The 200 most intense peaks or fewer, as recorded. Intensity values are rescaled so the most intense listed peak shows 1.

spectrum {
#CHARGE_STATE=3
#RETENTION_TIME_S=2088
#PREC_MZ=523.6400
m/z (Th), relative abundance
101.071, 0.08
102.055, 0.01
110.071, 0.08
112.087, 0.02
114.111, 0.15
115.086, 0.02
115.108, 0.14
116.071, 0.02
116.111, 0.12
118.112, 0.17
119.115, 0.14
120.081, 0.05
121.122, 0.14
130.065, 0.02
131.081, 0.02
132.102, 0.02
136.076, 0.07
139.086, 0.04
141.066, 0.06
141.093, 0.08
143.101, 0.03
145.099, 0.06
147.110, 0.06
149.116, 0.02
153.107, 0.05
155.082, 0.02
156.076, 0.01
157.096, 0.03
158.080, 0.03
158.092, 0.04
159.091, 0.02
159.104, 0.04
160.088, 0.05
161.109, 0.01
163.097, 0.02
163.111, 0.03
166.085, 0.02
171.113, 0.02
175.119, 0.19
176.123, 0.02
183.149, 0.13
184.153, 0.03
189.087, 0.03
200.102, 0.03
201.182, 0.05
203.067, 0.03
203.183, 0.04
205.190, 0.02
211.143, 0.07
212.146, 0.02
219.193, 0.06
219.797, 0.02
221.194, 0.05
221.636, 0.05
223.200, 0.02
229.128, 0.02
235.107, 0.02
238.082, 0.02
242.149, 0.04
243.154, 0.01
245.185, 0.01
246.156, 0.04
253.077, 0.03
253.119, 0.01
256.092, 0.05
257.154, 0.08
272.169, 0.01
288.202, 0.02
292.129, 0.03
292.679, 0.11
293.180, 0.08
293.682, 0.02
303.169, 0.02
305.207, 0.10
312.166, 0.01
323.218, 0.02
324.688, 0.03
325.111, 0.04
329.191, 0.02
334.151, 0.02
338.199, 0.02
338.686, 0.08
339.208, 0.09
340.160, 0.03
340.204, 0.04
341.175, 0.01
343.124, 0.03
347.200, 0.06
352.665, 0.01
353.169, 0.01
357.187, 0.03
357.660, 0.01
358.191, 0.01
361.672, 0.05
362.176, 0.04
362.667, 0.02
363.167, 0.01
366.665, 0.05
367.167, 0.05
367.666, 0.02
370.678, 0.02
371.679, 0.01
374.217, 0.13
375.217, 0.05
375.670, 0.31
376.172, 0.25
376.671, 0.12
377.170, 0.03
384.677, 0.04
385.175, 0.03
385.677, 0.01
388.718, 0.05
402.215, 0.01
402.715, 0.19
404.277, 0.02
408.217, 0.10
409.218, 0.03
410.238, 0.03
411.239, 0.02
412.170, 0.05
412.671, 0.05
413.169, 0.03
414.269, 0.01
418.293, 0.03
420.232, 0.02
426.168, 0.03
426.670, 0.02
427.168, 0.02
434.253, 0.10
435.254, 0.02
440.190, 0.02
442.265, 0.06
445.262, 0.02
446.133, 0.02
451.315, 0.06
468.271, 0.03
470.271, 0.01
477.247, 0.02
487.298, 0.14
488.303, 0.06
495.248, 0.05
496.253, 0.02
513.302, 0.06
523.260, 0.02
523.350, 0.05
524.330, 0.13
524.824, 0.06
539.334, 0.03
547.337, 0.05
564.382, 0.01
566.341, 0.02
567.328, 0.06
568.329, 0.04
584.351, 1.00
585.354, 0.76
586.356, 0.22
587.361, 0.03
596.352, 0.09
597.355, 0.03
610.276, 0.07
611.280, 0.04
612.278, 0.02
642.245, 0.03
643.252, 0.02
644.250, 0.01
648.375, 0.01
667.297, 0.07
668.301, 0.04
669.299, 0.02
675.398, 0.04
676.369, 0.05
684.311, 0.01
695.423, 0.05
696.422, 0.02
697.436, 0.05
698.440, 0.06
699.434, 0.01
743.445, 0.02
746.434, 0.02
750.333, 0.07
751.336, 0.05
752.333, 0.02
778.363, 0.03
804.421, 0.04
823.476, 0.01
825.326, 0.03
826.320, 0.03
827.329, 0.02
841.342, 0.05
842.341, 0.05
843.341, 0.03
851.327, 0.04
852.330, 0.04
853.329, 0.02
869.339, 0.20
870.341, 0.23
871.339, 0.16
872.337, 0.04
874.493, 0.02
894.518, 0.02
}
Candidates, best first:
1) [iTRAQ8plex]-ELQAQVGPIGPR [0.90]
Theoretical neutral mass: 1567.8989 Da | Mass error: -0.5 ppm | From protein: Fibril-forming collagen alpha chain-like (C7M84_006818, A0A423TE44) | Residues: 400-411 | Organism: Penaeus vannamei | Observed mass: 1567.898 Da | Peptide ends: one end was not made by the enzyme
Matched peaks: 101.071 immonium Q | 102.055 immonium E | 112.087 immonium R-NH3 | 114.111 tag reporter | 115.108 tag reporter | 116.111 tag reporter | 118.112 tag reporter | 119.115 tag reporter | 121.122 tag reporter | 158.092 y1-NH3 | 175.119 y1 | 176.123 y1+i | 272.169 y2 | 312.166 y3-NH3 | 329.191 y3 | 434.253 b1 | 435.254 b1+i | 539.334 y5 | 547.337 b2 | 596.352 y6 | 597.355 y6+i | 675.398 b3 | 695.423 y7 | 696.422 y7+i | 746.434 b4 | 823.476 y8 | 874.493 b5 | 894.518 y9

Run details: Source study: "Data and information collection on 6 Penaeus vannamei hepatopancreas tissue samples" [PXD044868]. Organism of origin: Penaeus vannamei. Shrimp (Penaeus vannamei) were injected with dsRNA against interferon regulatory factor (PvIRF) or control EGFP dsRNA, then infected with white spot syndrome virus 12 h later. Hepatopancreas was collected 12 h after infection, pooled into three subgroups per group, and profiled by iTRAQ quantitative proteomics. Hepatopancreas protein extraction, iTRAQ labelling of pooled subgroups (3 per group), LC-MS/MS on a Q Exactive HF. Recorded for this sample: material: hepatopancreas; treatment: white spot syndrome virus infection; time: 12 h post infection. The protein sample was treated with trypsin for digestion. For these measurements the instrument was Q Exactive HF.